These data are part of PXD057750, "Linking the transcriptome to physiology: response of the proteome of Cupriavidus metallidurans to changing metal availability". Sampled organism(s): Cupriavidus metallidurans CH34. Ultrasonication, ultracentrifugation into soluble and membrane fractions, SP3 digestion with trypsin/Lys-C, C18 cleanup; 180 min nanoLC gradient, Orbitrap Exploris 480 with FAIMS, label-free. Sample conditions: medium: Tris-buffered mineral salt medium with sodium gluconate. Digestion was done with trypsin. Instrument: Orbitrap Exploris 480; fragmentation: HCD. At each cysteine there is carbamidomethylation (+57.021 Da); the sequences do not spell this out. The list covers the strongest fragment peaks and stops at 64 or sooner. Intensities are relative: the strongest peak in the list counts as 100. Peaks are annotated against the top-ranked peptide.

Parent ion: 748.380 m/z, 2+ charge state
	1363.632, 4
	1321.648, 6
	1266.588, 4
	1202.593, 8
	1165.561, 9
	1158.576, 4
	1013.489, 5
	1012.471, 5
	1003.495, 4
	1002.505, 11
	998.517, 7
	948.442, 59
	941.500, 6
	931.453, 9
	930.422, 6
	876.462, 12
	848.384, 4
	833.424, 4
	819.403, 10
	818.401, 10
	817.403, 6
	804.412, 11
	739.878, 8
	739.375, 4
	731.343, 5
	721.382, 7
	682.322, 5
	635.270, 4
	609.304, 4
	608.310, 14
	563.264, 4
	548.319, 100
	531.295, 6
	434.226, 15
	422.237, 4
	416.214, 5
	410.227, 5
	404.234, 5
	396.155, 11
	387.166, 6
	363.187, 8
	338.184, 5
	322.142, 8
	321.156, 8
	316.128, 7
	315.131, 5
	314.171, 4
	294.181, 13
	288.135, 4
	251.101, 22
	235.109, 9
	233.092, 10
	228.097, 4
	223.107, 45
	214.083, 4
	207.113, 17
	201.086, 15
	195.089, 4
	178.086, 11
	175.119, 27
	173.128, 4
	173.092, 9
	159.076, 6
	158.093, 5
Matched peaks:
ion	m/z
y1-NH3	158.093
a2	173.092
y1	175.119
b2	201.086
internal YA-CO	207.113
internal YA	235.109
b3	314.171
y2-NH3	321.156
y2	338.184
y6++	410.227
y4-NH3	531.295
y4	548.319
parent-H2O++	739.375
parent-NH3++	739.878
b7	833.424
b8-H2O	930.422
y7-NH3	931.453
b8	948.442
y8-NH3	1002.505
b10	1158.576
y9-NH3	1165.561
b11	1321.648
Proposed peptides:
* EALYAERDPLYR (99%)
Modifications: none
Molecular formula: C67H102N18O21
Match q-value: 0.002
Source protein: Shikimate kinase (aroK, Q1LI87)
Position in protein: 164-175
Precursor neutral mass: 1494.745 Da
Order taken from the database: E1-A2, Y4-E6, P9-L10